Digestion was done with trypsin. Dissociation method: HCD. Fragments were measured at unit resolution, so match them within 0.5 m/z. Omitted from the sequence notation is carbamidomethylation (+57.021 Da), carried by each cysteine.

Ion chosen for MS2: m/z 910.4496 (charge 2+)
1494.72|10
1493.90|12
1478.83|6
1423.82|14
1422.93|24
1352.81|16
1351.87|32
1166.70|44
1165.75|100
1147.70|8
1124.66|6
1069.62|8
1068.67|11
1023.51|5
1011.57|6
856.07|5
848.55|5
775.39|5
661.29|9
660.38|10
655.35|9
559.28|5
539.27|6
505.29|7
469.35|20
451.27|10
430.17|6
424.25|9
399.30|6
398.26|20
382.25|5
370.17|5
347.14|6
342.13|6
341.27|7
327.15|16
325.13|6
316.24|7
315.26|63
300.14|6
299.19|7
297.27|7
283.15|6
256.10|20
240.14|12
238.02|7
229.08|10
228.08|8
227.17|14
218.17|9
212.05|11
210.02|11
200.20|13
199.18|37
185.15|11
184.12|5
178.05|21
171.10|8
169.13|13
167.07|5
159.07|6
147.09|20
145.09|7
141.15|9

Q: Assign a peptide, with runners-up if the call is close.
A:
* SPAAAAWPGYTLETASAR | 0.99

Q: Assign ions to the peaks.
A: y5 505.29; y8 848.55; y9 1011.57; y10 1068.67; y11 1165.75; y12 1351.87; y13 1422.93; y14 1493.90; b2 185.15; b3 256.10; b4 327.15; b5 398.26; b6 469.35; b7 655.35; y3-18 315.26; y11-18 1147.70; b2-18 167.07; b6-18 451.27; a4 299.19; a5 370.17; Imm-W 159.07; b5+i 399.30; y10+i 1069.62; y11+i 1166.70; y12+i 1352.81; y13+i 1423.82; y14+i 1494.72

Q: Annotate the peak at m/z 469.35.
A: Peak at m/z 469.35, assigned b6: the first 6 residues (SPAAAA), charge 1+.

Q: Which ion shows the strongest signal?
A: m/z 1165.75 = y11; the last 11 residues (PGYTLETASAR), charge 1+.

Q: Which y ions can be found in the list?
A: y5, y8, y9, y10, y11, y12, y13 and y14.